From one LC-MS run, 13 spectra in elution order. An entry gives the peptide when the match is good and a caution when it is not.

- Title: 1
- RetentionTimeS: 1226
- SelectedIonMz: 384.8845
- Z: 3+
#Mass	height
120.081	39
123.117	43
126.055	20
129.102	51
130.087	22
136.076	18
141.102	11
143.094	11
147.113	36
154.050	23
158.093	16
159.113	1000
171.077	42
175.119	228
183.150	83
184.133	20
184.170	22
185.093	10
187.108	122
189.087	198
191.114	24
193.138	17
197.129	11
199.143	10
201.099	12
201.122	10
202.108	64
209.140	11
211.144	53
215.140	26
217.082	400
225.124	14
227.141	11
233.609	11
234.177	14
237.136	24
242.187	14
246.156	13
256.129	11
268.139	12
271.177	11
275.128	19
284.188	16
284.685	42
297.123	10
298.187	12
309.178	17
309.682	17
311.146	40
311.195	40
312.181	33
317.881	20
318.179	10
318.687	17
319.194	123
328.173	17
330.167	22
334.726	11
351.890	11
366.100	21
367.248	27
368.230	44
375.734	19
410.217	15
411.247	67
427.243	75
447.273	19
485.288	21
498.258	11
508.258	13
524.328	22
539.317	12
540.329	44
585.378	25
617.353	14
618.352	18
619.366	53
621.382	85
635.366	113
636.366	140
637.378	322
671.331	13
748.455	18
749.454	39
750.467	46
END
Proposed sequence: SVSELPIVH[+15.9949]R - 75%; alternatively none of these - 25%
Annotation: a2 159.113, internal SE 217.082, y5 637.378, y1 175.119, internal SE-CO 189.087, y5 2+ 319.194, b2 187.108, internal LP-CO 183.150, y3 427.243, internal LP 211.144, y6 750.467, y4 540.329, y2-NH3 311.146, internal SEL 330.167, y6 2+ 375.734, y2 328.173, y1-NH3 158.093, y3-NH3 410.217, b3-H2O 256.129, b5-H2O 498.258

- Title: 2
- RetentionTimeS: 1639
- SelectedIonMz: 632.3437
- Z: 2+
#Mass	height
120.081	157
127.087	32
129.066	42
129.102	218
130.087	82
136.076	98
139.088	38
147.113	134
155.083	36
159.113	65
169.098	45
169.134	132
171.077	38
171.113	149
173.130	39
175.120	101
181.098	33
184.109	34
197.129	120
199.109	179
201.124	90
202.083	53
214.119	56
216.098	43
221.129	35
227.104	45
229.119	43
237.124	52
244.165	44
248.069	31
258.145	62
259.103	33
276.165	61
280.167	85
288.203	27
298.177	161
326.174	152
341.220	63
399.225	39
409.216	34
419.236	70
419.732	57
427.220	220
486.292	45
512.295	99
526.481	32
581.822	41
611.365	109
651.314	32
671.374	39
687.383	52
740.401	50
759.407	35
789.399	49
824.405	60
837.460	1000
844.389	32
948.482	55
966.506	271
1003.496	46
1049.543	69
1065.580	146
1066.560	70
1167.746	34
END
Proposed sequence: TPVEPEVAIH[+15.9949]R - 40%; alternatively none of these - 60%
Annotation: y7 837.460, y8 966.506, b4 427.220, b2 199.109, b3 298.177, internal PVE 326.174, a2 171.113, y9 1065.580, internal PV-CO 169.134, internal PV 197.129, y5 611.365, y1 175.120, y4 512.295, internal VE-CO 201.124, b3-H2O 280.167, y7 2+ 419.236, y8-H2O 948.482, y6 740.401, internal EP 227.104, internal VE 229.119, y10 2+ 581.822, a4 399.225, b4-H2O 409.216, b2-H2O 181.098

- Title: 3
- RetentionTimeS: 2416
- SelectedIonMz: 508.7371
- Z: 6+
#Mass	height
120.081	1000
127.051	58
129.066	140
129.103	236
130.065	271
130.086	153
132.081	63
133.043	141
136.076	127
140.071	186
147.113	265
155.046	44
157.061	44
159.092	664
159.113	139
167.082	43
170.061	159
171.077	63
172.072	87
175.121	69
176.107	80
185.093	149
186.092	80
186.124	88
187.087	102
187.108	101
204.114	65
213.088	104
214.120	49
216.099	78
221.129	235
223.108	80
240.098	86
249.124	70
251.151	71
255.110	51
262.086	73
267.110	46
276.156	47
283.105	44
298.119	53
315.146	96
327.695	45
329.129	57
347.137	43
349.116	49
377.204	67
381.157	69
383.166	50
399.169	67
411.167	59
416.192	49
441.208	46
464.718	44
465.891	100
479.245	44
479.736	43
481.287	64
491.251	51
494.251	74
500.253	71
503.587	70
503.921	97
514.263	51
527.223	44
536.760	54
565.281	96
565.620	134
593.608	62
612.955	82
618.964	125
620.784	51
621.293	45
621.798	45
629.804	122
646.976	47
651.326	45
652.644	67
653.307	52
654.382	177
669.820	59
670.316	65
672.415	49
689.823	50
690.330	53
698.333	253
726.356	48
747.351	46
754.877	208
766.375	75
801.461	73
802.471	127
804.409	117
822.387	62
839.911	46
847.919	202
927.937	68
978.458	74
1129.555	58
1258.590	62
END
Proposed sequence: ETWQQGNTFTC[+57.0215]SVLHEGLHNH[+57.0215]HTEK - 50%; alternatively ETWQQGNTFTC[+57.0215]SVLHEGLH[+57.0215]NHHTEK - 15%; alternatively none of these - 35%
The doubt is over which residue is modified.
Annotation for the leading candidate: imm. F 120.081, imm. W 159.092, y2-NH3 2+ 130.065, y1 147.113, y11 2+ 698.333, y1-H2O 129.103, y12 2+ 754.877, y14 2+ 847.919, y1-NH3 130.086, imm. C(cam) 133.043, internal SV-CO 159.113, y14 3+ 565.620, y15 3+ 618.964, y10 2+ 629.804, y13 2+ 804.409, b2-H2O 213.088, internal SV 187.108, y11 3+ 465.891, y12 3+ 13C 503.921, y9 2+ 565.281, internal WQ 315.146, internal GN 172.072, internal NT 216.099, y16 2+ 978.458, internal TC[+57.0215] 262.086, internal LH 251.151, y12 3+ 503.587, y4-NH3 2+ 249.124, y15 2+ 927.937, y3 377.204, b3-H2O 399.169, y16 3+ 652.644, y6 822.387, y10 1258.590, y9 1129.555, internal C[+57.0215]SV-H2O 329.129, y5-H2O 690.330, y4 514.263, y11-NH3 2+ 689.823, internal TC[+57.0215]S 349.116, internal TWQ 416.192, y2 276.156, internal HE 267.110, y10-NH3 2+ 13C 621.798, y10-NH3 2+ 621.293, b4-H2O 527.223, internal C[+57.0215]SV 347.137

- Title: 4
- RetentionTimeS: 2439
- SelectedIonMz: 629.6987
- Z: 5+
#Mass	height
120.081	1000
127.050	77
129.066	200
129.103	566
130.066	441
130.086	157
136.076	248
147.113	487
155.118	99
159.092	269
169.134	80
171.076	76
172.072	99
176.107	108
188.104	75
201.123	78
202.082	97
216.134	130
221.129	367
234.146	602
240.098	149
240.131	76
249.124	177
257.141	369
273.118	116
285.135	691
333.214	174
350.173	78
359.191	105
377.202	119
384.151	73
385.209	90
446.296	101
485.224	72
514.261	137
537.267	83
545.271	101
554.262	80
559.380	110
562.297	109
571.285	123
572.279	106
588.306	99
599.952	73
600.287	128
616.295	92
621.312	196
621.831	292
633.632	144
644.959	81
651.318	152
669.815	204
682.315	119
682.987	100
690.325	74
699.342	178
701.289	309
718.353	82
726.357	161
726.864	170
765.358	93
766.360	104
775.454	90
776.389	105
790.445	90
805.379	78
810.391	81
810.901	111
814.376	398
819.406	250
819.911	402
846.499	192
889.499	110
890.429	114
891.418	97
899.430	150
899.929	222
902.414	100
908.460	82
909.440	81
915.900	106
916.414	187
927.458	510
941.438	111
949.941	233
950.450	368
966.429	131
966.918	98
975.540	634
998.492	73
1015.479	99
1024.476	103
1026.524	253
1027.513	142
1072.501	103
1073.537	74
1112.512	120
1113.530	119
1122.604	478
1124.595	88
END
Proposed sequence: [+26.0157]-KETWQQGNTFTC[+57.0215]SVLHEGLHNHHTEK - 80%; alternatively none of these - 20%
Annotation: imm. F 120.081, y1-H2O 129.103, y1 147.113, y2-NH3 2+ 130.066, y14 2+ 13C 819.911, y16 2+ 13C 950.450, imm. W 159.092, y14 2+ 819.406, y16 2+ 949.941, y15 2+ 13C 899.929, y11 2+ 669.815, b5 699.342, y4-NH3 2+ 249.124, y12 2+ 13C 726.864, y12 2+ 726.357, y1-NH3 130.086, y5 651.318, y15 2+ 899.430, y16 3+ 633.632, y4 514.261, y15 3+ 13C 600.287, b4 571.285, b5-NH3 682.315, y3 377.202, b19-NH3 2+ 1113.530, internal GNT 273.118, y15-H2O 2+ 890.429, y14-NH3 2+ 810.901, y16-NH3 2+ 941.438, y3-H2O 359.191, y7 902.414, b1 155.118, y6 765.358, b3 385.209, y14-H2O 2+ 810.391, b4-NH3 554.262, b5 2+ 350.173, y15 3+ 599.952, y8-NH3 998.492

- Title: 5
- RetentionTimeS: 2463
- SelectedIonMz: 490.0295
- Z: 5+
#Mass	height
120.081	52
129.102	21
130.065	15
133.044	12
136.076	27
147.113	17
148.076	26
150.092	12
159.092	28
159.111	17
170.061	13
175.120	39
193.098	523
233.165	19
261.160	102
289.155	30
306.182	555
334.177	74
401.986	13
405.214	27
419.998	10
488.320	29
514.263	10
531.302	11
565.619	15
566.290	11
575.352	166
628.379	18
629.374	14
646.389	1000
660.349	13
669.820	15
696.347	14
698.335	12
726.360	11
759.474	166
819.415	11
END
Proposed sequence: QGNTFTC[+57.0215]SVLHEGLHNHHTEK - 85%; alternatively none of these - 15%
Monoisotopic mass: 2445.1244 Da | Precursor error: -5.4 ppm | Order not fixed by the main ion series: Q1-C7, S8-V9, H11-H17, H18-E20
Annotation: imm. F 120.081, y1-H2O 129.102, y1 147.113, y11 2+ 669.820, imm. C(cam) 133.044, y12 2+ 726.360, y14 2+ 819.415, y4 514.263

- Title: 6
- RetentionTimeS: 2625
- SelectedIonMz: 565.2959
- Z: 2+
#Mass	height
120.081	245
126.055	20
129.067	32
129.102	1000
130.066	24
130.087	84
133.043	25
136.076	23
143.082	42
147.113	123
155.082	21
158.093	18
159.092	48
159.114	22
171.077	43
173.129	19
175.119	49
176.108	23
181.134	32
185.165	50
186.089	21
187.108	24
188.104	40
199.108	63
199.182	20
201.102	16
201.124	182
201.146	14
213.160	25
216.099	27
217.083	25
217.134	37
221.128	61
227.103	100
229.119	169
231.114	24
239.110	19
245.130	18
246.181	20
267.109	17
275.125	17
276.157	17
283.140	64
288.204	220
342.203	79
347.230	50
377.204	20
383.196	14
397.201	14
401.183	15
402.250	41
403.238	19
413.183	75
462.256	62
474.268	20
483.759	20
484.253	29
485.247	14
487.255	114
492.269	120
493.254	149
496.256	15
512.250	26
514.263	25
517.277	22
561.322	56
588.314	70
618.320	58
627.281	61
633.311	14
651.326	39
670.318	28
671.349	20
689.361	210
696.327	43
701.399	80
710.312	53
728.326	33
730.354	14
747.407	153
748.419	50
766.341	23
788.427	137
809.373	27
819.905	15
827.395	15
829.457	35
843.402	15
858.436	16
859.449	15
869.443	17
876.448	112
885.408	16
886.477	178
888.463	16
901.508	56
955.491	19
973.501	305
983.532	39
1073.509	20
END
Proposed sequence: [+57.0215]-VPEWVDTVK - 90%
Monoisotopic mass: 1128.5815 Da | Precursor error: -3.8 ppm | Order not fixed by the main ion series: none
Annotation: a1 129.102, y8 973.501, y6 747.407, y1 147.113, y8 2+ 487.255, y7 876.448, y1-NH3 130.087, internal PEW 413.183, y4 462.256, internal PEWVD 627.281, y5 561.322, y3 347.230, imm. W 159.092, internal PEWVDT 728.326, internal PEWV 512.250, y2 246.181, y8-H2O 955.491, y7-H2O 858.436, internal WVD 401.183, b3 383.196

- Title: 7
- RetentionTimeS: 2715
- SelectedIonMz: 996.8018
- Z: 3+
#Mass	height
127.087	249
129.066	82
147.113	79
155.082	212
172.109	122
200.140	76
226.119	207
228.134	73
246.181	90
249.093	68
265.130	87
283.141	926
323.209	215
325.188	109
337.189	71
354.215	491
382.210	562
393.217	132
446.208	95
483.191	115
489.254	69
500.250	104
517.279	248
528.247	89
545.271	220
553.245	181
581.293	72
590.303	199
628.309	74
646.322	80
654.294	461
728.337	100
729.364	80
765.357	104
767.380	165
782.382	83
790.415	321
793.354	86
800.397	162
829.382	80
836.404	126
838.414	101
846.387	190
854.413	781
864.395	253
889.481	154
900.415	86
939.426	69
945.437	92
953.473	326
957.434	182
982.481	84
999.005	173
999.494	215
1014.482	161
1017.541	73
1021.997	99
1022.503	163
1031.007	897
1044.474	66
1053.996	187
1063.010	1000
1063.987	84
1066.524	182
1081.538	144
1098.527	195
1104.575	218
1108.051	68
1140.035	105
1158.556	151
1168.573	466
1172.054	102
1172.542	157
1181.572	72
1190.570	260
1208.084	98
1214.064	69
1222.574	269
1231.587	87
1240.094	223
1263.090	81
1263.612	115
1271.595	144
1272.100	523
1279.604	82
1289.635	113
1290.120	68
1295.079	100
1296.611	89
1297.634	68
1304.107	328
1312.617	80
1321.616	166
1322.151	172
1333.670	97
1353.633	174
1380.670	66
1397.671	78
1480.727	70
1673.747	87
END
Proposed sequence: GPQVYTMAPPKEEM[+31.9898]TQSQVSITC[+57.0215]M[+15.9949]VK - 55%; alternatively GPQVYTM[+31.9898]APPKEEMTQSQVSITC[+57.0215]M[+15.9949]VK - 30%; alternatively none of these - 15%
The doubt is over which residue is modified.
Annotation for the leading candidate: b3 283.141, y7 854.413, b4 382.210, y22-CH4SO 2+ 1272.100, a4 354.215, y10 1168.573, y5 654.294, y22 2+ 1304.107, y8 953.473, y7-CH4SO 790.415, y21 2+ 1222.574, y21-CH4SO 2+ 1190.570, a2 127.087, a5 517.279, b5 545.271, y10-CH4SO 1104.575, internal PPK 323.209, b2 155.082, y4 553.245, y23 2+ 1353.633, y6 767.380, y8-CH4SO 889.481, y9 1081.538, y3 393.217, y7-H2O 836.404, internal PQV 325.188, y20-CH4SO 2+ 1140.035, y20 2+ 1172.054, y22-H2O 2+ 1295.079, b9 945.437, y2 246.181, y11 1296.611, b5-NH3 528.247, b3-H2O 265.130, y11-NH3 1279.604, b6 646.322, y1 147.113, y12 1397.671, b6-H2O 628.309, y9-CH4SO 1017.541, internal PPKEE 581.293, y21-NH3 2+ 1214.064, y12-NH3 1380.670

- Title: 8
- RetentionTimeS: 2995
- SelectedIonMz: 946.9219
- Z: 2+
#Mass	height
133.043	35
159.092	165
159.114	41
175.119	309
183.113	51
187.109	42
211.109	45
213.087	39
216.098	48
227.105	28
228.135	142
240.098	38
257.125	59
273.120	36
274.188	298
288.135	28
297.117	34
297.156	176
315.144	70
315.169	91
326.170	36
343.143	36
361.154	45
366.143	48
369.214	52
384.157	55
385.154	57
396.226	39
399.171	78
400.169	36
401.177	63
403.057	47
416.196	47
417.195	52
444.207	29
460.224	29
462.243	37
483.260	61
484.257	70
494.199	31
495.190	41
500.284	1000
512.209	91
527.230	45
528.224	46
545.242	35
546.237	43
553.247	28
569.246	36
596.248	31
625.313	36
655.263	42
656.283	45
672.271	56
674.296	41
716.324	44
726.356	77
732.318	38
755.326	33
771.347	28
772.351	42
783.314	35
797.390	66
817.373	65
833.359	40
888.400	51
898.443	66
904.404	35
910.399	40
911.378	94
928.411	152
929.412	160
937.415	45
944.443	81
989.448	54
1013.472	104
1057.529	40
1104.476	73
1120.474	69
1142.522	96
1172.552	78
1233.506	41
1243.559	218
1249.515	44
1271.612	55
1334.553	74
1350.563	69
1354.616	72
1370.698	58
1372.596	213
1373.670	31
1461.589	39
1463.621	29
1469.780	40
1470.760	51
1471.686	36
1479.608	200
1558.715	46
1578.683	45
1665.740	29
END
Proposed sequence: LNSVT[+27.9949]TEDTATYYC[+57.0215]AR - 90%
Monoisotopic mass: 1891.8258 Da | Precursor error: +1.8 ppm | Order not fixed by the main ion series: L1-N2, Y13-A15
Annotation: y1 175.119, y12 1479.608, b3-H2O 297.156, b2 228.135, b3 315.169, y9 1120.474, y11 1350.563, b9 989.448, b8 888.400, y13 1578.683, b2-NH3 211.109, y10 1249.515, y6 833.359, b4-H2O 396.226, y12-H2O 1461.589, y5 732.318, y4 569.246, y7 904.404, imm. C(cam) 133.043

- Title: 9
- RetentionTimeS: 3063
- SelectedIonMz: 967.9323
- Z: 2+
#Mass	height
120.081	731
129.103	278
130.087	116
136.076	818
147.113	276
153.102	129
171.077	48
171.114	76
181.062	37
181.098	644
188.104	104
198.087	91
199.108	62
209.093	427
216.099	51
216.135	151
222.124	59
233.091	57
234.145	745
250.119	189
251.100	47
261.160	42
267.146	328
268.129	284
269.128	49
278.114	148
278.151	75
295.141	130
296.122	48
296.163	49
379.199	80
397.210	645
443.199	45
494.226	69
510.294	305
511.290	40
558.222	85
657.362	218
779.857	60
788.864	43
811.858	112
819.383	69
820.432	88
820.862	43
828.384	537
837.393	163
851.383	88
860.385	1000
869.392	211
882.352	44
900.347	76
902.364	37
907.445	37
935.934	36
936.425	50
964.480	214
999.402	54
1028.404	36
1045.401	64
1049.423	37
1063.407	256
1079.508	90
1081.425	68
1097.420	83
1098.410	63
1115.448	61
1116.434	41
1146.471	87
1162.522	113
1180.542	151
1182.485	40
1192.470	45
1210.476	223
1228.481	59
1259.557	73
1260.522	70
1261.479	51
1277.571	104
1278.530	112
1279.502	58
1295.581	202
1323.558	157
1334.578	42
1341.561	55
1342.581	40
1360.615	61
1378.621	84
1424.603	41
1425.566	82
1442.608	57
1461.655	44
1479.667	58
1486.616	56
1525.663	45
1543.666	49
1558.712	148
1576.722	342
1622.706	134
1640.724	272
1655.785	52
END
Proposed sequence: NTPPTM[+15.9949]D[-18.0106]TDGSYFLYSK - 30%; alternatively NTPPT[-18.0106]M[+15.9949]DTDGSYFLYSK - 25%; alternatively NT[-18.0106]PPTM[+15.9949]DTDGSYFLYSK - 20%; alternatively none of these - 25%
The doubt is over which residue is modified.
Annotation for the leading candidate: y15 2+ 860.385, imm. Y 136.076, y2 234.145, imm. F 120.081, y3 397.210, internal TP-H2O 181.098, y15-CH4SO 2+ 828.384, y4 510.294, y1-H2O 129.103, y1 147.113, y5 657.362, y8 964.480, y2-H2O 216.135, y14-CH4SO 1558.712, y14 1622.706, b3-H2O 295.141, y1-NH3 130.087, y14 2+ 811.858, y11 1277.571, a2 188.104, b2-H2O 198.087, y9 1079.508, y15-H2O 2+ 851.383, y6 820.432, b11-H2O 1097.420, b13 1425.566, y3-H2O 379.199, internal TP-CO 171.114, internal TPP-H2O 278.151, y11-H2O 1259.557, b5-NH3 494.226, b11-NH3 1098.410, internal TP 199.108, y12-CH4SO 1360.615, y14-CH4SO 2+ 779.857, b2 216.099, b12-NH3 1261.479, internal TPP 296.163, b3-NH3 296.122, y13 1525.663, internal PPTM[+15.9949] 443.199, y13-CH4SO 1461.655, internal FL 261.160, y12 1424.603, prec-CH4SO 2+ 935.934, b10 1028.404

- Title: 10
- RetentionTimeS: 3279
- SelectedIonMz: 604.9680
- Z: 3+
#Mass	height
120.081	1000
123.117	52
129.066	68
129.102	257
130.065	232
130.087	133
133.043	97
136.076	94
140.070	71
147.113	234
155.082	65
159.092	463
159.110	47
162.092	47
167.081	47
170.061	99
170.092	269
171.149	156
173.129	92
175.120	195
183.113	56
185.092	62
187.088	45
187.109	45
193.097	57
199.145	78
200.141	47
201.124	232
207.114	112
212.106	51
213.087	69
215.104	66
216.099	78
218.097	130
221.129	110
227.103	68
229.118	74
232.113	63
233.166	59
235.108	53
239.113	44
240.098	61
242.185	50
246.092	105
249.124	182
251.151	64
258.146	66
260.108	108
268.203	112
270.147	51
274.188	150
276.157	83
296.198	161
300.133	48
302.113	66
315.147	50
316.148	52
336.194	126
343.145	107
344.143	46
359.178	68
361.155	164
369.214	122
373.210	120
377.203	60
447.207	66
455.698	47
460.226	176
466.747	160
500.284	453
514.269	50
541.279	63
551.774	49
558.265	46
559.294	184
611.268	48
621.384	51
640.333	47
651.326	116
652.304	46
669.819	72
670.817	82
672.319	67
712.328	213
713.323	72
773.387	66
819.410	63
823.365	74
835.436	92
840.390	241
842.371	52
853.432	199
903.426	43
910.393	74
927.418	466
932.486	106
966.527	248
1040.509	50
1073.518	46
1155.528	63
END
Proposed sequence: VTC[+57.0215]VVVDISQN[-17.0265]DPEVR - 70%; alternatively none of these - 30%
Annotation: y8 927.418, y4 500.284, y7 840.390, b2 201.124, y6 712.328, y1 175.120, b5 559.294, b4 460.226, b3 361.155, y2 274.188, b3-H2O 343.145, imm. C(cam) 133.043, a2 173.129, y8-NH3 910.393, y7-NH3 823.365, internal C[+57.0215]VV 359.178, b7 773.387, y10 1155.528, b5-H2O 541.279, b2-H2O 183.113, y9 1040.509, y8-NH3 2+ 455.698

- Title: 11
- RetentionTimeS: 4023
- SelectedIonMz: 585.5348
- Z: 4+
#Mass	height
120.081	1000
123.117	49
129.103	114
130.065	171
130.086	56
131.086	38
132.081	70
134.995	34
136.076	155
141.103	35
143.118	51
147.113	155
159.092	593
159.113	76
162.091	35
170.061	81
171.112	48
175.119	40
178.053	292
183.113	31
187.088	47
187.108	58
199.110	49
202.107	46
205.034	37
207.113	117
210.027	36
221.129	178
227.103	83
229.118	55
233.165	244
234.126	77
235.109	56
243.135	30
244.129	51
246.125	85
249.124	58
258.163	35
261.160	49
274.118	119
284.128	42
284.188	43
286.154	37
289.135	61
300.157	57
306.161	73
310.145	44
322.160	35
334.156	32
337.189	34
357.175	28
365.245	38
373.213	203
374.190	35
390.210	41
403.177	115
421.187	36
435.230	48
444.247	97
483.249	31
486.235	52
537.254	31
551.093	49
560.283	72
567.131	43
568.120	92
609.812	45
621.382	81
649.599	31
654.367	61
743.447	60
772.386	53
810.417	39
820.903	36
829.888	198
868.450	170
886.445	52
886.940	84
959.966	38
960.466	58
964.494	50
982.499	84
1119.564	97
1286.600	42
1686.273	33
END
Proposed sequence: FSWFIDD[-18.0106]VEVHTAQTHAPEK - 60%; alternatively FSWFIDDVE[-18.0106]VHTAQTHAPEK - 20%; alternatively FSWFID[-18.0106]DVEVHTAQTHAPEK - 10%
The doubt is over which residue is modified.
Annotation for the leading candidate: imm. F 120.081, imm. W 159.092, internal FI-CO 233.165, y3 373.213, y15 2+ 829.888, y1 147.113, internal SW 274.118, a2 207.113, b3-H2O 403.177, y1-H2O 129.103, y4 444.247, y10 1119.564, internal SW-CO 246.125, y9 982.499, y16 2+ 13C 886.940, internal PE 227.103, internal WF-CO 306.161, y10 2+ 560.283, y17 2+ 13C 960.466, y3 2+ 187.108, b2 235.109, y1-NH3 130.086, internal ID 229.118, y14 2+ 772.386, y16 2+ 886.445, y9-H2O 964.494, internal PE-CO 199.110, internal FI 261.160, y11 2+ 609.812, y7 810.417, y17 2+ 959.966, b3 421.187, internal WF 334.156

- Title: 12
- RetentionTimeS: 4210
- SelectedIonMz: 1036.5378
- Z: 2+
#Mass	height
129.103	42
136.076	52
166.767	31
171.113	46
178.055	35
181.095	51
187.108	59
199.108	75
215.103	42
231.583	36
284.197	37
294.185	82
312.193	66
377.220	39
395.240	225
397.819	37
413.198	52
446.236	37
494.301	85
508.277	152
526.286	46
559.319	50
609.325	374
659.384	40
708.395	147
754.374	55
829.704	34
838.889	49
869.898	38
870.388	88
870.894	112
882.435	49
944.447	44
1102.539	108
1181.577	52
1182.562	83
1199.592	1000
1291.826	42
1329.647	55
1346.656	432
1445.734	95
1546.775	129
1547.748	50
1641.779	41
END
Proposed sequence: [+26.0157]-STPTLTVFPPSTEELQGNK - 85%; alternatively none of these - 15%
Monoisotopic mass: 2071.0474 Da | Precursor error: +6.6 ppm | Order not fixed by the main ion series: S1-T2, P3-T4, P10-E14, Q16-K19
Annotation: y11 1199.592, y12 1346.656, b6-H2O 609.325, b5-H2O 508.277, b7-H2O 708.395, y14 1546.775, y10 1102.539, y13 1445.734, y11-NH3 1182.562, internal TP 199.108, internal PTL 312.193, a2 187.108, y11-H2O 1181.577, b4 413.198, internal TP-H2O 181.095, y5 559.319, b5 526.286, internal TP-CO 171.113, y1-H2O 129.103, b2 215.103, y4 446.236

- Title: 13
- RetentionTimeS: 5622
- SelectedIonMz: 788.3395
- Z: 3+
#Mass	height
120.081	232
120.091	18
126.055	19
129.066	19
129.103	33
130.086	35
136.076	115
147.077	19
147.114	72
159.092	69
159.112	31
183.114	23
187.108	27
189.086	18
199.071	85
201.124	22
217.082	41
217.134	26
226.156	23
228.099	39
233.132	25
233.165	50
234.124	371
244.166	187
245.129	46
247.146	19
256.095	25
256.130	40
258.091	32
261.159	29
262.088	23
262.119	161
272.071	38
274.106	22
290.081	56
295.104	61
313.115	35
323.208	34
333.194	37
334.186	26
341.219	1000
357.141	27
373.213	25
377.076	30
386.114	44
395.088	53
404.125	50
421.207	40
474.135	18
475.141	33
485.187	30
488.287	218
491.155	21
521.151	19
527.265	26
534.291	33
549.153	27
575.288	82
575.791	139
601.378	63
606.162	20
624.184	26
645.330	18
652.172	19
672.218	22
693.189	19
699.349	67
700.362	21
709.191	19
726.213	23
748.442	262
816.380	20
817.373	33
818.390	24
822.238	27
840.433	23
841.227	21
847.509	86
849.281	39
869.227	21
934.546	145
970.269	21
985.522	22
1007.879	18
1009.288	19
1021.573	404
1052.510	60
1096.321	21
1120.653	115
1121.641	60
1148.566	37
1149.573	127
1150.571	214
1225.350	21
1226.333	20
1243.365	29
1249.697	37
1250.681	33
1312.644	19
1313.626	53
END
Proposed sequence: EC[+57.0215]NPC[+47.9847]GC[+57.0215]TGSEVSSVFIFPPK - 85%; alternatively none of these - 15%
Monoisotopic mass: 2361.9916 Da | Precursor error: +2.2 ppm | Order not fixed by the main ion series: E1-C2, P4-C5, G9-S10
Annotation: y3 341.219, y9 1021.573, y6 748.442, imm. F 120.081, y4 488.287, y2 244.166, y8 934.546, y10 1120.653, y7 847.509, internal SE-H2O 199.071, y1 147.114, y5 601.378, b2 290.081, b3 404.125, internal FI-CO 233.165, internal FP 245.129, b3-H2O 386.114, internal SE 217.082, internal SSVF 421.207, b2-H2O 272.071, y11 1249.697, y1-NH3 130.086, y3-H2O 323.208, y1-H2O 129.103, internal VS-CO 159.112, internal FI 261.159, b11 1243.365, internal VS 187.108, internal FP-CO 217.134, internal GSE-H2O 256.095, a2 262.088, y2-H2O 226.156, internal GSE 274.106, b10-H2O 1096.321, b7 869.227, a7 841.227, b11-H2O 1225.350, b8 970.269, b11-NH3 1226.333, internal VF 247.146, b9-H2O 1009.288, b6 709.191, b5 652.172, internal SE-CO 189.086

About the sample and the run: Sample origin: Homo sapiens. The digesting enzyme was trypsin. Fragment spectra were generated by HCD and measured on LTQ Orbitrap.